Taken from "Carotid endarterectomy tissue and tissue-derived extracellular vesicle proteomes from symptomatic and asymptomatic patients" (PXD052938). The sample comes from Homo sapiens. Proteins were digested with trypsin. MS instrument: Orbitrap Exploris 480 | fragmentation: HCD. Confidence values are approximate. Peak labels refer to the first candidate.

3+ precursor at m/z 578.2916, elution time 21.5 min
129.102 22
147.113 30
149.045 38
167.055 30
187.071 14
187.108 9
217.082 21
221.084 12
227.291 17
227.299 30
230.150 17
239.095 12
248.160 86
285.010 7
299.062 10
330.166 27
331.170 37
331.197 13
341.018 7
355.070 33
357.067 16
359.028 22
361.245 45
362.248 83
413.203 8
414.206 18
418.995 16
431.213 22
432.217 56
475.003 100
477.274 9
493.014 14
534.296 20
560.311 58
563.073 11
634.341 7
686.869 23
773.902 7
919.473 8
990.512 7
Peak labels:
| m/z | ion |
|---|---|
| 147.113 | y1 +K |
| 331.197 | y3 +PS |
| 634.341 | y6 +TTT |
| 919.473 | y9 +GVE |
| 990.512 | y10 +A |
| 686.869 | y13^2+ +PVK[Carboxymethyl] |
| 773.902 | y15^2+ +SS |
| 187.071 | b2 +AD |
| 129.102 | y1-H2O |
ID: ADSSPVK[Carboxymethyl]AGVETTTPSK - 0.40
Neutral mass: 1731.853 Da